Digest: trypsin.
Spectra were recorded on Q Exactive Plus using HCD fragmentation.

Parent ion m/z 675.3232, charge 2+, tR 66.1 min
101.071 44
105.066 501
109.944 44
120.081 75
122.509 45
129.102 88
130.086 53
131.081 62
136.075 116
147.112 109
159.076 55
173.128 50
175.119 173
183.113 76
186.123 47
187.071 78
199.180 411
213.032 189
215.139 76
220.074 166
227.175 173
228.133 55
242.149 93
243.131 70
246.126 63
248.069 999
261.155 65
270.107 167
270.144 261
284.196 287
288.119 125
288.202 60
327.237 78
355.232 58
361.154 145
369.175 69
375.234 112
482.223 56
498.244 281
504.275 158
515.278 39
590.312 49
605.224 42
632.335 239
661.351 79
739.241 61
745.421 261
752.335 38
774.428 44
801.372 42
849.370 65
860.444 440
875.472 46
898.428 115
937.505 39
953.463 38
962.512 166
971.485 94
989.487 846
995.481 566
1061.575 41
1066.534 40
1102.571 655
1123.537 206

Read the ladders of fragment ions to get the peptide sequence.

Precursor record: m/z 675.3232 | charge 2+ | neutral mass 1348.632 Da.

Start at 19.018 (water plus a proton) and follow the y series from the C-terminus:
y1 175.119: +156.101 = R
y2 288.202: +113.083 = L/I
y3 375.234: +87.032 = S
y4 504.275: +129.041 = E
y5 632.335: +128.060 = Q
y6 745.421: +113.086 = L/I
y7 860.444: +115.023 = D
y8 989.487: +129.043 = E
y9 1102.571: +113.084 = L/I
The last y ion falls 247.07 short of MH+, which corresponds to a gap that could be C(+57.02) + S

b series, N-terminal residue first, counted from a proton (1.007):
b2 248.069: +247.062 = a gap that could be C(+57.02) + S
b3 361.154: +113.085 = L/I
b5 605.224: +244.070 = a gap that could be D + E, or M(+15.99) + P

That gives <247.062>LEDLQESLR; these steps do not settle the rest. L = Leu or Ile.

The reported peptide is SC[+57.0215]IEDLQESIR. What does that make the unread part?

Gap 247.062 -> SC[+57.0215] (247.063)
Peptide mass: 1348.629 Da (calculated).

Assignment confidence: firm
Annotation:
mz,ion
175.119,y1
288.202,y2
375.234,y3
504.275,y4
632.335,y5
745.421,y6
860.444,y7
989.487,y8
1102.571,y9
248.069,b2
361.154,b3
605.224,b5
971.485,y8-H2O
220.074,a2
215.139,internal IE-CO
242.149,internal LQ
243.131,internal IE
101.071,Q immonium
Likely also present: LIGAPPGYVGYDK (2+), giving y1 147.112, b2 227.175, b3 284.196, b4 355.232, y4 482.223, y7 801.372, y8 898.428, y9 995.481, y11 1123.537